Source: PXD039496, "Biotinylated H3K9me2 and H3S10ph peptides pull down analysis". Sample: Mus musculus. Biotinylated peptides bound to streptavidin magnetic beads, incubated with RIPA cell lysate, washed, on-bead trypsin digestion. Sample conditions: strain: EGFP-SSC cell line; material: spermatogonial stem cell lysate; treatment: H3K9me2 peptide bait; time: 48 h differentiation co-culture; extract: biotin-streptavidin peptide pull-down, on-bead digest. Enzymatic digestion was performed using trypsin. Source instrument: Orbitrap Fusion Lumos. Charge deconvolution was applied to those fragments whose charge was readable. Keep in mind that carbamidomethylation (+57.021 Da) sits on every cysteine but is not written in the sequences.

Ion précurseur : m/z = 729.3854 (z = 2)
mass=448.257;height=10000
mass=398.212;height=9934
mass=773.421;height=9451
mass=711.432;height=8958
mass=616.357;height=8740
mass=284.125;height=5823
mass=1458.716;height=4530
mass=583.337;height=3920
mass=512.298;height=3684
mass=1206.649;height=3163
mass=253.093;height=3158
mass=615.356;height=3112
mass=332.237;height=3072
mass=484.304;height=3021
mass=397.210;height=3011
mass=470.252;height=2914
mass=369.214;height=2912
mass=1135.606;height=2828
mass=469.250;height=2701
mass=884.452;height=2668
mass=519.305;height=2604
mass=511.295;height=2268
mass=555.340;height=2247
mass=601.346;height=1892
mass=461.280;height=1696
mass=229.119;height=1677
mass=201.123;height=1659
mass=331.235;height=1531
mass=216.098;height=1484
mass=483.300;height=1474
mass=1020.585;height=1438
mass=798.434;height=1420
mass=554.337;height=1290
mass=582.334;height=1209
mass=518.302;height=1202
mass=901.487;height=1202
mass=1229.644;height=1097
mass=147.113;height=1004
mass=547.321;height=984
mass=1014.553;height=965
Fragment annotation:
ion	m/z
y1	147.113
y4	448.257
y5	547.321
y7	773.421
y8	901.487
y9	1014.553
y11	1229.644
b2	229.119
y8-NH3	884.452
a2	201.123
Call: VETNLQPEVPGFK (confidence 99%)
Mods: none | Calculated monoisotopic mass: 1456.7562 Da | Bond coverage: 7 of 12 | Protein match: Nucleolar protein 11 (Nol11, Q8BJW5) | Location: 386-398 | Taxon: Mus musculus | Precursor neutral mass: 1456.756 Da